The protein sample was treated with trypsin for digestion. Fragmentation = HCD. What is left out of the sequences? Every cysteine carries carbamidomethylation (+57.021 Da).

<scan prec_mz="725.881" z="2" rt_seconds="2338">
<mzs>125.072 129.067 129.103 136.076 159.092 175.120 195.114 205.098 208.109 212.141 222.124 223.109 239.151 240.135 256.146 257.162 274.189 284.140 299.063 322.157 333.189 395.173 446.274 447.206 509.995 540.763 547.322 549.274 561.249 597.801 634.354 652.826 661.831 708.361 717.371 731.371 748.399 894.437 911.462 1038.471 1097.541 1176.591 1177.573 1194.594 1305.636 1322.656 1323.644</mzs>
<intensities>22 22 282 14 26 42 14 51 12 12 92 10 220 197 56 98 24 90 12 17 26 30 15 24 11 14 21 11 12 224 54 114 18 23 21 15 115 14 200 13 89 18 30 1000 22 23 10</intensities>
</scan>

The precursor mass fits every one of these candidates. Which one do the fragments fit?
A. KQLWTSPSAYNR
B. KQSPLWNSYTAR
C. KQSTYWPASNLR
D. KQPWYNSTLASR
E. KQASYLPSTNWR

The answer is D. Matched b and y ions by option: 6 for A, 6 for B, 6 for C, 14 for D and 6 for E.

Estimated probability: 0.99
Peak assignments: 136.076 is Y immonium, 159.092 is W immonium, 175.120 is y1, 239.151 is b2-H2O, 240.135 is b2-NH3, 256.146 is internal PW-CO, 257.162 is b2, 284.140 is internal PW, 333.189 is y3, 446.274 is y4, 447.206 is internal PWY, 540.763 is y9-NH3++, 547.322 is y5, 549.274 is y9++, 561.249 is internal PWYN, 597.801 is y10++, 634.354 is y6, 652.826 is y11-H2O++, 661.831 is y11++, 717.371 is prec-NH3++, 731.371 is y7-NH3, 748.399 is y7, 894.437 is y8-NH3, 911.462 is y8, 1097.541 is y9, 1176.591 is y10-H2O, 1177.573 is y10-NH3, 1194.594 is y10, 1305.636 is y11-NH3, 1322.656 is y11